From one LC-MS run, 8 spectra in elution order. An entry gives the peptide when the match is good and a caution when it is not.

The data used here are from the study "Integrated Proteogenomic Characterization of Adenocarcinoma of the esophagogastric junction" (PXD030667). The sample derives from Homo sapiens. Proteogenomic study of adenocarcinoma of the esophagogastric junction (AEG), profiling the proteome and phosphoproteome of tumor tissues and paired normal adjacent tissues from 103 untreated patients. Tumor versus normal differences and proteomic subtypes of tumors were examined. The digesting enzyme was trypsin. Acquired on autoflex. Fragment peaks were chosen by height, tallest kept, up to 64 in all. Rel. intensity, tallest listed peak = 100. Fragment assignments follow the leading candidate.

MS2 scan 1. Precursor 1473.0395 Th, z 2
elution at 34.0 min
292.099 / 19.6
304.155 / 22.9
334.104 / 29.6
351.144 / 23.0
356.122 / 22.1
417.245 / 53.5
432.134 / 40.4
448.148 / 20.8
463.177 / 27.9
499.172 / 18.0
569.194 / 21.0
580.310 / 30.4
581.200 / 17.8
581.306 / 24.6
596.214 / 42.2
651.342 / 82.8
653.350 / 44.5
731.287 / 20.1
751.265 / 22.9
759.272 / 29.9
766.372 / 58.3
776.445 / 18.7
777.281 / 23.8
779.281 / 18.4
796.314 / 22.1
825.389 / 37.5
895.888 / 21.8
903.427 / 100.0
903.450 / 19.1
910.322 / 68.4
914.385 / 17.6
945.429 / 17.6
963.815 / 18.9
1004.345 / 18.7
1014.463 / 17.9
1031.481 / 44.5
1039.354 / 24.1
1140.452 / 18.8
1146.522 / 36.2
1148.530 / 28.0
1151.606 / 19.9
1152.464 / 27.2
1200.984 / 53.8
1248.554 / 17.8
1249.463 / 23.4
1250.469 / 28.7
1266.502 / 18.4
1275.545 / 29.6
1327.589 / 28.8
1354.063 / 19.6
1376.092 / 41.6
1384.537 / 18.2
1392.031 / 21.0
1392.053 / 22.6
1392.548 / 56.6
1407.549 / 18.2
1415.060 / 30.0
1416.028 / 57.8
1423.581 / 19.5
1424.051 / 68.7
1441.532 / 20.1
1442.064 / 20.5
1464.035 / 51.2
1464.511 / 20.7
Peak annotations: 304.155 (y2 +ER), 417.245 (y3 +L), 580.310 (y4 +Y), 651.342 (y5 +A), 766.372 (y6 +D), 903.427 (y7 +H), 1031.481 (y8 +Q), 1146.522 (y9 +D), 1275.545 (y10 +E), 779.281 (y12++ +S(+79.97)D), 1249.463 (y20++), 334.104 (b3 +EGM(+15.99)), 448.148 (b4 +N), 910.322 (b8), 1039.354 (b9 +E), 1014.463 (y8-NH3), 777.281 (b7-H2O), 1424.051 (precursor-H3PO4++), 1464.035 (precursor-H2O++), 1464.511 (precursor-NH3++), 463.177 (internal PSYD)
Ranking:
1. EGM(+15.99)NPSYDEYADS(+79.97)DEDQHDAYLER, 0.95
Precursor neutral mass: 2944.064 Da; Stretches of unproven order: E1-M3, P5-D8, Y10-D12, S13-D14, E23-R24

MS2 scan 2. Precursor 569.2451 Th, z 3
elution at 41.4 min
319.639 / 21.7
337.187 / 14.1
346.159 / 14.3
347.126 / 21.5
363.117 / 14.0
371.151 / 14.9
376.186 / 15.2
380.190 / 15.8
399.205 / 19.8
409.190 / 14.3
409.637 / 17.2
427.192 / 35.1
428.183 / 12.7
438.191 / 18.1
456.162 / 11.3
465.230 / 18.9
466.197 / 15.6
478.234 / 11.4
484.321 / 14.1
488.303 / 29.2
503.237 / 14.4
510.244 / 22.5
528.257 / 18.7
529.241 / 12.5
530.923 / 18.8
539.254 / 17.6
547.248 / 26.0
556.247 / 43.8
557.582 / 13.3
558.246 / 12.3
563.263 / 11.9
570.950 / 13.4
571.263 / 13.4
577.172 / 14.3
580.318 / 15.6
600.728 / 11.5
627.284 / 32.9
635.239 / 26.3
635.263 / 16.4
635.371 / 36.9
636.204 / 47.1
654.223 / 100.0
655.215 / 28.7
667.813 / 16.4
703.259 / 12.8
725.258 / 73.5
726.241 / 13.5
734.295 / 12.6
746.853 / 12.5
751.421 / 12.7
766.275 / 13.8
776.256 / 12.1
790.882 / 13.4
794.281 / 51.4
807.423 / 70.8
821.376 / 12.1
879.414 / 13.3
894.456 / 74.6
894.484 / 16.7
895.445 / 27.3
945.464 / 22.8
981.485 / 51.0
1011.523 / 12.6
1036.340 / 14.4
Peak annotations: 488.303 (y4), 635.371 (y5 +F), 807.423 (y7 +GD), 894.456 (y8 +S), 981.485 (y9 +S), 654.223 (b5), 725.258 (b6 +A), 556.247 (b5-H3PO4), 636.204 (b5-H2O), 627.284 (b6-H3PO4), 794.281 (b7-H2O), 376.186 (internal DFL)
Ranking:
1. RNS(+79.97)SEASSGDFLDLK, 0.60
2. RNSS(+79.97)EASSGDFLDLK, 0.30
Precursor neutral mass: 1704.713 Da

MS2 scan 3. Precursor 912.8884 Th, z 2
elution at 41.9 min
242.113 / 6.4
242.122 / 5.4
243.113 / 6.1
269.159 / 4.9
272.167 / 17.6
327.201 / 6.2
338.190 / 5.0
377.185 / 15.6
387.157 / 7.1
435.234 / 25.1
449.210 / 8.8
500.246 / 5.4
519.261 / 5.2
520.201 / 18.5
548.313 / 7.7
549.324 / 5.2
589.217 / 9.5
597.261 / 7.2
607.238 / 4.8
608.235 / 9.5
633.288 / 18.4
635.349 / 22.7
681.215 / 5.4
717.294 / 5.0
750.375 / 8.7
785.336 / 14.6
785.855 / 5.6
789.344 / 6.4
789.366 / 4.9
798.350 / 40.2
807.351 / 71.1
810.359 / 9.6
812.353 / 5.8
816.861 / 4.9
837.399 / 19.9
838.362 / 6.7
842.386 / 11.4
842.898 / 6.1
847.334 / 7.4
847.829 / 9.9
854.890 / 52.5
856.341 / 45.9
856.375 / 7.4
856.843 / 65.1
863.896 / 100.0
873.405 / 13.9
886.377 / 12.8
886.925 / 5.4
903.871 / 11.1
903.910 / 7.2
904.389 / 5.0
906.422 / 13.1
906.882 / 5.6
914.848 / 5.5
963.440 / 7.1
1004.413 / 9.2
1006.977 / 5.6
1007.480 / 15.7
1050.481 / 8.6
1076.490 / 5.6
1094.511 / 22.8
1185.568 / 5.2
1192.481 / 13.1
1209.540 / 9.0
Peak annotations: 272.167 (y2 +PR), 435.234 (y3 +Y), 548.313 (y4 +L), 635.349 (y5 +S), 750.375 (y6 +D), 837.399 (y7 +S), 1004.413 (y8 +S(+79.97)), 1192.481 (y10 +ST), 856.341 (y15++), 633.288 (b6), 906.422 (y8-H3PO4), 1007.480 (y9-H3PO4), 1094.511 (y10-H3PO4), 1209.540 (y11-H3PO4), 807.351 (y15-H3PO4++), 847.334 (y15-H2O++), 847.829 (y15-NH3++), 500.246 (b5-H2O), 863.896 (precursor-H3PO4++), 903.871 (precursor-H2O++), 904.389 (precursor-NH3++), 242.113 (internal PGS), 520.201 (internal PGSYD), 856.843 (y15++ M+1)
Ranking:
1. LPGSYDSTS(+79.97)SDSLYPR, 0.95
Precursor neutral mass: 1823.762 Da; Stretches of unproven order: P2-D6, S7-T8, P15-R16

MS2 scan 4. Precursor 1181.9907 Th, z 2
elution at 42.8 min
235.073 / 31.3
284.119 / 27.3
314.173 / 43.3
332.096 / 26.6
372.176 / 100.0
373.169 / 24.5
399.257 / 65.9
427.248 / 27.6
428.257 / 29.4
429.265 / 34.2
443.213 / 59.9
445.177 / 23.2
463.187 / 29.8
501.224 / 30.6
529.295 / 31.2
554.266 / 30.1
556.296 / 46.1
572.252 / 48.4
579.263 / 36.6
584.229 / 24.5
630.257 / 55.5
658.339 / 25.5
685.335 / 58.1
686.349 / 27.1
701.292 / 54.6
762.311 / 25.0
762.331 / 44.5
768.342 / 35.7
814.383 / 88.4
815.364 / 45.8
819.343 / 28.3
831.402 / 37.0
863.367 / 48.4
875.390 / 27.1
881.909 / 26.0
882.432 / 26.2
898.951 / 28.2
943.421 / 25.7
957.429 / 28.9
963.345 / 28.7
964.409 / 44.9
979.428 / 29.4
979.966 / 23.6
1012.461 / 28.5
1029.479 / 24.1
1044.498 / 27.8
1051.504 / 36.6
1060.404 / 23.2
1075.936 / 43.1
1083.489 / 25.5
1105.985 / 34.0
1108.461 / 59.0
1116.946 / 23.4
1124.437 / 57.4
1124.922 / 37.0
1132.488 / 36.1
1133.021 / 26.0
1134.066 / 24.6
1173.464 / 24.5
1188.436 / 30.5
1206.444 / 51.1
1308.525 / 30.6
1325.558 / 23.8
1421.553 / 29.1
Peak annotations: 579.263 (y4), 1206.444 (y10), 1421.553 (y12 +SQ), 314.173 (b3 +IAE), 427.248 (b4 +L), 556.296 (b5 +E), 685.335 (b6 +E), 814.383 (b7 +E), 1029.479 (b9 +QS), 762.331 (y6-H3PO4), 863.367 (y7-H3PO4), 964.409 (y8-H3PO4), 1108.461 (y10-H3PO4), 1188.436 (y10-H2O), 1116.946 (y19-NH3++), 1012.461 (b9-NH3), 399.257 (a4), 1133.021 (precursor-H3PO4++), 1173.464 (precursor-NH3++), 372.176 (internal ELE), 443.213 (internal AELE)
Ranking:
1. IAELEEEQSQGSTTNS(+79.97)DWMK, 0.95
Precursor neutral mass: 2361.967 Da; Stretches of unproven order: I1-E3, G11-S16, D17-K20

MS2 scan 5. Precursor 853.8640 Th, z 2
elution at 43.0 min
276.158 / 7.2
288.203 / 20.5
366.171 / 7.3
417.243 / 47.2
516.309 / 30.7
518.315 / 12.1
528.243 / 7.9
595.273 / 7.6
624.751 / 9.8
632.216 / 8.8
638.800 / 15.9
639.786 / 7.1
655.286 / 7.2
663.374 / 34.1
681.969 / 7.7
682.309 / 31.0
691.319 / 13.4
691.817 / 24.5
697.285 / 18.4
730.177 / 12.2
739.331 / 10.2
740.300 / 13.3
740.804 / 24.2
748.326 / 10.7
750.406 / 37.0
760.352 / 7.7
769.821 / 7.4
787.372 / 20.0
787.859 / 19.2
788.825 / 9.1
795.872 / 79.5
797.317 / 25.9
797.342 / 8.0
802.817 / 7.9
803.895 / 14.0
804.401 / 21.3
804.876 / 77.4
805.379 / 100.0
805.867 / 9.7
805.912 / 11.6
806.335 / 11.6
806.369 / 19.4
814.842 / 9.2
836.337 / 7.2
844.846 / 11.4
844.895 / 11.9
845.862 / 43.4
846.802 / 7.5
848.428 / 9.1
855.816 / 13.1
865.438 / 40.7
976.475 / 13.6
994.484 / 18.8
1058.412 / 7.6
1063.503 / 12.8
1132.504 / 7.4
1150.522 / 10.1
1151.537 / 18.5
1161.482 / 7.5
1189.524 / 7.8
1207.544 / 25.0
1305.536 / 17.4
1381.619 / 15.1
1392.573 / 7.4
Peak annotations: 288.203 (y2 +IR), 417.243 (y3 +E), 516.309 (y4 +V), 663.374 (y5 +F), 750.406 (y6 +S), 865.438 (y7 +D), 994.484 (y8 +E), 1161.482 (y9 +S(+79.97)), 624.751 (y10++ +S), 1305.536 (y11 +G), 1392.573 (y12 +S), 740.300 (y13++ +S), 797.317 (y14++ +N), 848.428 (y7-NH3), 976.475 (y8-H2O), 1063.503 (y9-H3PO4), 1150.522 (y10-H3PO4), 1207.544 (y11-H3PO4), 1381.619 (y13-H3PO4), 691.319 (y13-H3PO4++), 748.326 (y14-H3PO4++), 788.825 (y14-NH3++), 528.243 (b6-H2O), 804.876 (precursor-H3PO4++), 844.846 (precursor-H2O++), 805.379 (precursor-H3PO4++ M+1)
Ranking:
1. LNSSGSS(+79.97)EDSFVEIR, 0.98
Precursor neutral mass: 1705.713 Da; Stretches of unproven order: I14-R15

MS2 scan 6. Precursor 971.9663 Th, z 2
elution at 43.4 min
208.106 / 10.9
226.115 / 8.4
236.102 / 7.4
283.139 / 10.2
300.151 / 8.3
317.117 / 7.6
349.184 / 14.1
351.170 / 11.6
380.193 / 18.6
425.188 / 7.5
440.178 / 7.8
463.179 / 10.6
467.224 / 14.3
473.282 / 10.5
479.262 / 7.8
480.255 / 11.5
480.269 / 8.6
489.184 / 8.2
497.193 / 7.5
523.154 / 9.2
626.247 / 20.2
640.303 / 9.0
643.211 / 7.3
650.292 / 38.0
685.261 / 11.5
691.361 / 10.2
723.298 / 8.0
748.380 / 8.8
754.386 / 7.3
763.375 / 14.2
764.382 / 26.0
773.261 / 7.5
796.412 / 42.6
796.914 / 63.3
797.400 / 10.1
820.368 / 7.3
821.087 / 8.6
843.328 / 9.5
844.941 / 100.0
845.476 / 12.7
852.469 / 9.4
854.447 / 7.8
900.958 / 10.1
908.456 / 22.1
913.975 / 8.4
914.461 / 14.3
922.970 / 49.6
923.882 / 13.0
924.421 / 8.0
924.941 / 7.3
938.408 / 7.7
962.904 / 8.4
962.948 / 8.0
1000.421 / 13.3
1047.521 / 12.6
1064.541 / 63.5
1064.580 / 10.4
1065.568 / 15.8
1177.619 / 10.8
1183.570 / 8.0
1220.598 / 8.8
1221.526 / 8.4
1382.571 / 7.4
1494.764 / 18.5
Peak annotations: 473.282 (y4), 852.469 (y7 +ELH), 1064.541 (y9 +PD), 1177.619 (y10 +I), 1494.764 (y13 +PGY), 796.412 (y14++ +P), 844.941 (y15++ +P), 1047.521 (y9-NH3), 351.170 (b4-H3PO4), 922.970 (precursor-H3PO4++), 962.948 (precursor-H2O++), 349.184 (internal PPPG), 380.193 (internal ELH), 796.914 (y14++ M+1)
Ranking:
1. S(+79.97)SPPPGYIPDELHQVAR, 0.45
2. SS(+79.97)PPPGYIPDELHQVAR, 0.45
Precursor neutral mass: 1941.918 Da

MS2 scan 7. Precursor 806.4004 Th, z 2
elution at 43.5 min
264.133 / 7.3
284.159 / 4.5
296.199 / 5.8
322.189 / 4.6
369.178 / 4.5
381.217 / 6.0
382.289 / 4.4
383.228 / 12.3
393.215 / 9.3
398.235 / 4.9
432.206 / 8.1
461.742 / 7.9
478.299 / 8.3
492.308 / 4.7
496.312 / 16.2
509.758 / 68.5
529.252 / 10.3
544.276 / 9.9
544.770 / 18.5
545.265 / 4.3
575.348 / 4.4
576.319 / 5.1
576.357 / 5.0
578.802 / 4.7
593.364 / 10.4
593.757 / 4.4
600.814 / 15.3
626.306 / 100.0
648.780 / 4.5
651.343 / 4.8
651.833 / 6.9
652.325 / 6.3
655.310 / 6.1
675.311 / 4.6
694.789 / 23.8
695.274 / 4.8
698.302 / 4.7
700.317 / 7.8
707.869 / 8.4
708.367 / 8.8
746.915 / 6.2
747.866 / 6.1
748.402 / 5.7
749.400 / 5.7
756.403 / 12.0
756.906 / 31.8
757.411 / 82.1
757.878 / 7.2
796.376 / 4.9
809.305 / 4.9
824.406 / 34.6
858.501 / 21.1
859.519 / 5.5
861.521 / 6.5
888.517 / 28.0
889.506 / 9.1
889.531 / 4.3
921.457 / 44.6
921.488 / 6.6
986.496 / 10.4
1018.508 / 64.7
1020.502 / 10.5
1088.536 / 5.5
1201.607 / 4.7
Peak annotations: 432.206 (y3 +PC(+57.02)R), 529.252 (y4 +P), 626.306 (y5 +P), 824.406 (y7 +PT), 921.457 (y8 +P), 1018.508 (y9 +P), 509.758 (y9++), 700.317 (y12++ +TLS(+79.97)), 986.496 (b9), 544.276 (y10-H3PO4++), 600.814 (y11-H3PO4++), 651.343 (y12-H3PO4++), 707.869 (y13-H3PO4++), 747.866 (y13-H2O++), 296.199 (b3-H2O), 496.312 (b5-H3PO4), 593.364 (b6-H3PO4), 888.517 (b9-H3PO4), 757.411 (precursor-H3PO4++), 708.367 (y13-H3PO4++ M+1)
Ranking:
1. VITLS(+79.97)PPPTPPPC(+57.02)R, 0.95
Precursor neutral mass: 1610.786 Da; Stretches of unproven order: V1-I2, T3-S5, P8-T9, P12-R14

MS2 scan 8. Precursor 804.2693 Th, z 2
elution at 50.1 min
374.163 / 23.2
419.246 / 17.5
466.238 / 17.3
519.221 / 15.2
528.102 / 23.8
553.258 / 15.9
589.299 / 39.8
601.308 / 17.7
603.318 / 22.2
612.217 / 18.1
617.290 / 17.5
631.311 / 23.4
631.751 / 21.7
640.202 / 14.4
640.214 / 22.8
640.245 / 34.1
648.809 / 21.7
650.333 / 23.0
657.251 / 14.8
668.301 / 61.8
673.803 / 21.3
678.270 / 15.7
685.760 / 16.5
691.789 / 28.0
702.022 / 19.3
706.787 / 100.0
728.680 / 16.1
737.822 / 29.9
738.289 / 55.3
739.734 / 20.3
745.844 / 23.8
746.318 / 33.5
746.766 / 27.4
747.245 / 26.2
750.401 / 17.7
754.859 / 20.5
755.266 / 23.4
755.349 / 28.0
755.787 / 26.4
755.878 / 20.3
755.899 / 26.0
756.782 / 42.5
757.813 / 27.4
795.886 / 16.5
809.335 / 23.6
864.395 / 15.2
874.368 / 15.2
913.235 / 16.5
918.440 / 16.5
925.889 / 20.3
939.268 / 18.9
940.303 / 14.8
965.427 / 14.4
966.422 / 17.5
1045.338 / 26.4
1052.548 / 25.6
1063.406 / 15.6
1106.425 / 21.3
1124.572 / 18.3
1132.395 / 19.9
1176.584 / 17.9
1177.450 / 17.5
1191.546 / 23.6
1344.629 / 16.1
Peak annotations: 466.238 (y4), 668.301 (y6 +DS), 1063.406 (y9 +DS(+79.97)L), 746.766 (y12++ +DS(+79.97)F), 965.427 (y9-H3PO4), 640.245 (y11-H3PO4++), 755.266 (precursor-H3PO4++), 966.422 (y9-H3PO4 M+1)
Ranking:
1. DDS(+79.97)FDS(+79.97)LDSFGSR, 0.85
Precursor neutral mass: 1606.524 Da; Stretches of unproven order: D2-F4, D5-L7, D8-S9, F10-R13